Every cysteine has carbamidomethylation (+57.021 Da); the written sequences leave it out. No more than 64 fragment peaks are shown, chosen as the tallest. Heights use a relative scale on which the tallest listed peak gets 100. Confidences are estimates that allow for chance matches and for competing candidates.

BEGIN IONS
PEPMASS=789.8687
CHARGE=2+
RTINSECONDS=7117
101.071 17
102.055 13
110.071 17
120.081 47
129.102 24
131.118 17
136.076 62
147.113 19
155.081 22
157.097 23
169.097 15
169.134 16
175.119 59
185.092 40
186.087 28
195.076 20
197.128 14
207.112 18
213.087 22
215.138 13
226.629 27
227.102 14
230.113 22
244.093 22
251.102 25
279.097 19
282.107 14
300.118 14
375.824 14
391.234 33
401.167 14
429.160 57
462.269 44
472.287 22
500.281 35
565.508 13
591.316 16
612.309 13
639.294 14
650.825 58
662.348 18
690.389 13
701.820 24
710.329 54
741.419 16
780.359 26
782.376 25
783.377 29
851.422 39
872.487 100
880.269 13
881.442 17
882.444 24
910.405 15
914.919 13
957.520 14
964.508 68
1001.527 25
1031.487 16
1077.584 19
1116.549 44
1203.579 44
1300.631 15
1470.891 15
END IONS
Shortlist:
- YDPSDEPIAEAPFK (99%)
Mods: none
Source protein: Mitogen-activated protein kinase 1 (MAPK1, P28482)
Residues: 317-330
Observed mass: 1577.723 Da
Termini: one end was not made by the enzyme
Residues whose order the peaks leave open: Y1-D2, P7-I8, P12-F13
Labelled peaks: 102.06 = imm. E; 120.08 = imm. F; 129.10 = y1-18; 136.08 = imm. Y; 147.11 = y1; 251.10 = a2; 279.10 = b2; 282.11 = DPS-18 internal; 300.12 = DPS internal; 391.23 = y3; 429.16 = PSDE internal; 462.27 = y4; 591.32 = y5; 639.29 = PSDEPI internal; 650.83 = y12^2+; 662.35 = y6; 872.49 = y8; 1001.53 = y9; 1116.55 = y10; 1203.58 = y11; 1300.63 = y12

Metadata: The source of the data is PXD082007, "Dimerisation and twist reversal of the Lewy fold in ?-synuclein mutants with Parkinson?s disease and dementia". Taxon: Homo sapiens. Sample conditions: material: brain; extract: sarkosyl-insoluble fraction; clinical group: Parkinson's disease; method: label-free LC-MS/MS, Q Exactive Plus. The digesting enzyme was trypsin. The peptide ions were fragmented by HCD.